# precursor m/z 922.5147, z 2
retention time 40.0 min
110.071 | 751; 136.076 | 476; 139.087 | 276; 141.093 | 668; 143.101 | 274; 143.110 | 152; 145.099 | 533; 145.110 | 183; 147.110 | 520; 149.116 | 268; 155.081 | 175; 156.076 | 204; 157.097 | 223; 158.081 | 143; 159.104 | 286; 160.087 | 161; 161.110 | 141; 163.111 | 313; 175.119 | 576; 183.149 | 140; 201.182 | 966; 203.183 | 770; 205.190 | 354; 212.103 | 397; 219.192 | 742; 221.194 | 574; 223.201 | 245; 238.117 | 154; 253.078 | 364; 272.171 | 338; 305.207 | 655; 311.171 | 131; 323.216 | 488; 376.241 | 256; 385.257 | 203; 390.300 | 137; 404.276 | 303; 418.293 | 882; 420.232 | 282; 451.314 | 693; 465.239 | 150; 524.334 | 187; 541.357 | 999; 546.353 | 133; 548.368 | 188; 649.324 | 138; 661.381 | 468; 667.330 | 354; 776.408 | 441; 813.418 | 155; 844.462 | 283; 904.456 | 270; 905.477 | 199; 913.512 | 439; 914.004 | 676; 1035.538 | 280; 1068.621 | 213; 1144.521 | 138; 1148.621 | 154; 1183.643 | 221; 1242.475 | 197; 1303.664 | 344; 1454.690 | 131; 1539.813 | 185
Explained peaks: 175.119 y1, 272.171 y2, 541.357 y4, 1068.621 y9, 1183.643 y10, 418.293 b1, 546.353 b2, 661.381 b3, 776.408 b4, 1303.664 b9, 524.334 y4-NH3, 390.300 a1, 913.512 p-H2O++, 914.004 p-NH3++
Peptide matches:
#1 [iTRAQ8plex]-IQDDAVELDLRPR (99%)
Formula: C72[13C]7H134N23[15N]O26
Calculated mass: 1843.0106 Da
Backbone bonds with an ion: 7 of 12
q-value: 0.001
Protein: Dolichyl-diphosphooligosaccharide--protein glycosyltransferase subunit 1 (C7M84_024980, A0A3R7MHH3)
Taxon: Penaeus vannamei
Observed mass: 1843.015 Da
Stretches of unproven order: A5-D9, L10-R11

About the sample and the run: The sample was prepared from Penaeus vannamei. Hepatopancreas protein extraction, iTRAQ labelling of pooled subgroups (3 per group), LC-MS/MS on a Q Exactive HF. The sample: material: hepatopancreas; treatment: white spot syndrome virus infection; time: 12 h post infection. Cleaved with trypsin. Spectra from Q Exactive HF.